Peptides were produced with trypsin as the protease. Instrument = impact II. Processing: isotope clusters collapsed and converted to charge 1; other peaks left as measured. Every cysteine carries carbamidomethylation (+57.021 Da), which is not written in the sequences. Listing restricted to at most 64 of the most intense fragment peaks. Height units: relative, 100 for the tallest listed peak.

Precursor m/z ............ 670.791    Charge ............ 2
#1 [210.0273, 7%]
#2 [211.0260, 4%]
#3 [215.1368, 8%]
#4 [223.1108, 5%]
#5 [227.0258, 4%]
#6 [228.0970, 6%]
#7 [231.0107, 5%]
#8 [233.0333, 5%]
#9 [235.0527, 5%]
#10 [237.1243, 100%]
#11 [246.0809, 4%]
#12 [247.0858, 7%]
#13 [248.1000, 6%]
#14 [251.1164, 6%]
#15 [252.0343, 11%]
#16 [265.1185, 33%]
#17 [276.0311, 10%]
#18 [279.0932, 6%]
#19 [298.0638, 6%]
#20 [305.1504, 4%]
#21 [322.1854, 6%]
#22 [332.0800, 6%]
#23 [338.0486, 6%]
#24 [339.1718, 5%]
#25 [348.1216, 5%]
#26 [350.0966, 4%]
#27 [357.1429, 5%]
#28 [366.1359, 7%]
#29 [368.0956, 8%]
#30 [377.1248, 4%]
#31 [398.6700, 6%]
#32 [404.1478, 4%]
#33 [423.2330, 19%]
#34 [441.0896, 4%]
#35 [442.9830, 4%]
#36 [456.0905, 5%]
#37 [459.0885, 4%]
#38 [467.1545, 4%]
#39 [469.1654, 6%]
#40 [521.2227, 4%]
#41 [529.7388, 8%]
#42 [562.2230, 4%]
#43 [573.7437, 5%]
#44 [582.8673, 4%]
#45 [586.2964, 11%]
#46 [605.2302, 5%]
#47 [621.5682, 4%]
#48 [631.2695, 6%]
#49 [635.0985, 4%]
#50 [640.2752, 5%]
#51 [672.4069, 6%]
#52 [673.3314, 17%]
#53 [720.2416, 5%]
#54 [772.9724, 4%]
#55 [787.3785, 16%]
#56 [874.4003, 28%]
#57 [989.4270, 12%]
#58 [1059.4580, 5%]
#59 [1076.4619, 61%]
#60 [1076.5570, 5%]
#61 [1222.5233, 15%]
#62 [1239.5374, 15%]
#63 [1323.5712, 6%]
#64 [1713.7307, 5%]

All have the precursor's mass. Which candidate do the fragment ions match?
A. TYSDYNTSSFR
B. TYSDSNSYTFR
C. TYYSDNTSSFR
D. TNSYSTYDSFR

Pick B, TYSDSNSYTFR. The number of matched b and y ions is 6 for A, 10 for B, 4 for C and 2 for D.

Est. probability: 99%
Peak annotations:
* 237.1243 = a2
* 265.1185 = b2
* 322.1854 = y2
* 423.2330 = y3
* 529.7388 = y9-18^2
* 586.2964 = y4
* 673.3314 = y5
* 787.3785 = y6
* 874.4003 = y7
* 989.4270 = y8
* 1076.4619 = y9
* 1239.5374 = y10